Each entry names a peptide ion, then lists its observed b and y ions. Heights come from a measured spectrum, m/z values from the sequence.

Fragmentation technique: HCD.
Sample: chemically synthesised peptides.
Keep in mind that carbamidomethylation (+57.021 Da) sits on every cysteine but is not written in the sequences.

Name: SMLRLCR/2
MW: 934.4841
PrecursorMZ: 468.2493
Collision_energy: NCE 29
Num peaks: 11
175.119 100 y1
219.080 88 b2
332.164 4 b3
335.150 24 y2
359.213 19 y5 2+
424.733 12 y6 2+
448.234 73 y3
488.265 34 b4
601.349 17 b5
717.419 4 y5
761.380 52 b6

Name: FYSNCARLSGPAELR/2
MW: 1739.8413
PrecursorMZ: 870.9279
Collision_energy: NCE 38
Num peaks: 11
175.119 100 y1
288.203 84 y2
311.139 20 b2
398.171 5 b3
585.336 6 y5
642.357 16 y6
729.389 37 y7
842.473 36 y8
899.383 5 b7
1099.499 5 b9
1453.653 30 b13

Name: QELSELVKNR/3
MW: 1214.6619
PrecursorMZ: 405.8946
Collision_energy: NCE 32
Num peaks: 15
175.119 18 y1
209.132 5 y3 2+
258.108 3 b2
258.666 10 y4 2+
289.162 27 y2
315.208 27 y5 2+
379.730 13 y6 2+
417.257 100 y3
423.246 77 y7 2+
479.788 24 y8 2+
516.325 78 y4
544.309 2 y9 2+
629.409 45 y5
758.452 14 y6
845.484 20 y7

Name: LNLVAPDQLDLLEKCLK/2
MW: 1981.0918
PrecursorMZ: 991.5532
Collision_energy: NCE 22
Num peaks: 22
228.134 29 b2
260.197 5 y2
341.218 57 b3
420.228 6 y3
440.287 43 b4
511.324 51 b5
548.323 14 y4
677.365 8 y5
736.395 39 y12 2+
771.913 69 y13 2+
790.449 8 y6
821.448 20 y14 2+
877.990 21 y15 2+
903.533 19 y7
1018.560 10 y8
1131.644 5 y9
1259.703 17 y10
1305.741 8 b12
1434.784 6 b13
1471.782 100 y12
1542.820 45 y13
1641.888 4 y14